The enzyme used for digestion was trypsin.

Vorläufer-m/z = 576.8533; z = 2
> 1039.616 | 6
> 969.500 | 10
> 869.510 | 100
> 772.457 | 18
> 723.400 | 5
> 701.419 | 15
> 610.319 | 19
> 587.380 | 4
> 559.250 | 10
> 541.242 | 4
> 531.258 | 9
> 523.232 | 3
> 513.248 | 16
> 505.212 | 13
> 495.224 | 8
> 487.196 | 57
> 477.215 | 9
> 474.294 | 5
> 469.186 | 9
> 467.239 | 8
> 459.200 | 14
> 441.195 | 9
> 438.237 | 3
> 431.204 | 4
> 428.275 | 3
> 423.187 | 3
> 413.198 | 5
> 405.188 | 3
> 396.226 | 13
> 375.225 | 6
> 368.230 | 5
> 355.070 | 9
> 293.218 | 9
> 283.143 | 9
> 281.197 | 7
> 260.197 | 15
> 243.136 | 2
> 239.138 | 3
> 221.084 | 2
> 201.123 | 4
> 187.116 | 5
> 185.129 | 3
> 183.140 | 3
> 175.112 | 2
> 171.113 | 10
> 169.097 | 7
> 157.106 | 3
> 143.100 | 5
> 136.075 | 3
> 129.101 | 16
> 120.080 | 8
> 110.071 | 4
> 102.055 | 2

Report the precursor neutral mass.
Result 1151.692 Da; calc: (m/z − 1.00728) × 2.

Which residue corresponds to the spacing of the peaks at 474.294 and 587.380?
Gap: 113.086 | Match: leucine or isoleucine (L/I) | Residue mass: 113.084

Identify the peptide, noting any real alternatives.
  LGLPANLVDLK (0.99)

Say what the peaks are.
129.10 (y1-H2O), 171.11 (b2), 260.20 (y2), 375.23 (y3), 396.23 (internal LPAN), 474.29 (y4), 587.38 (y5), 610.32 (internal PANLVD), 701.42 (y6), 772.46 (y7), 869.51 (y8), 1039.62 (y10)

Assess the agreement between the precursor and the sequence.
We calculate m/z 576.8530, so the error is +0.6 ppm.

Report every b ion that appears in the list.
b2.

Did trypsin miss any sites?
The peptide contains none.